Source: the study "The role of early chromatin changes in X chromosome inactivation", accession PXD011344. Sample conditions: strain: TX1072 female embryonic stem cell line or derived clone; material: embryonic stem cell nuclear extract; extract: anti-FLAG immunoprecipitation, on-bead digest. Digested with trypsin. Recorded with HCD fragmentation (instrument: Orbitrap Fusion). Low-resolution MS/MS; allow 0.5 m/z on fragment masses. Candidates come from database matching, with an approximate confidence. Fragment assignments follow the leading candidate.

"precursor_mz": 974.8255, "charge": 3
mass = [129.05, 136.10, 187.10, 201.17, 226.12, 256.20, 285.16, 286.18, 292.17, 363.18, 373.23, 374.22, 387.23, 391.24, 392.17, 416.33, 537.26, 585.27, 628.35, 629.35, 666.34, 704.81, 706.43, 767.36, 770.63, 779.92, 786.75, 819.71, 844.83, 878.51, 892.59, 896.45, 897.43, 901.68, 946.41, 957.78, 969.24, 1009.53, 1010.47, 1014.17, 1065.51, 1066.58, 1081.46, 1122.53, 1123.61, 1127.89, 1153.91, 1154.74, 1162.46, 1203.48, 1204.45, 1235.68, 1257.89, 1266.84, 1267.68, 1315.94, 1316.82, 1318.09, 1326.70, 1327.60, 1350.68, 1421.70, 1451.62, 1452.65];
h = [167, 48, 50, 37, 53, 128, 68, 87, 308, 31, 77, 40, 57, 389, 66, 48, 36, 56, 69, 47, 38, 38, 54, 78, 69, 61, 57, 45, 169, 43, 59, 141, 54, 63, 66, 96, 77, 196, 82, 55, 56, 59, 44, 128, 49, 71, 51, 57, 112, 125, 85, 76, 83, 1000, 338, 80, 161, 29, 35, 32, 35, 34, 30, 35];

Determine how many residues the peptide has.
The peptide has 25 residues.

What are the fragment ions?
129.05 [y1-H2O], 292.17 [b2], 363.18 [a3], 373.23 [b3-H2O], 391.24 [b3], 392.17 [b3 13C], 537.26 [y4], 666.34 [y5], 767.36 [y6], 844.83 [y22^3 or b15^2], 896.45 [y7], 897.43 [y7 13C], 957.78 [b17^2], 1009.53 [y8], 1010.47 [y8 13C], 1014.17 [b18^2], 1122.53 [y9], 1123.61 [y9 13C], 1235.68 [y10], 1257.89 [y22-H2O^2 or b22^2], 1266.84 [y22^2], 1350.68 [y11], 1421.70 [y12]

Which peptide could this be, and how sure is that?
YKVPQTEEPTAKEADLILETEENFK
ID confidence: near certain, 99%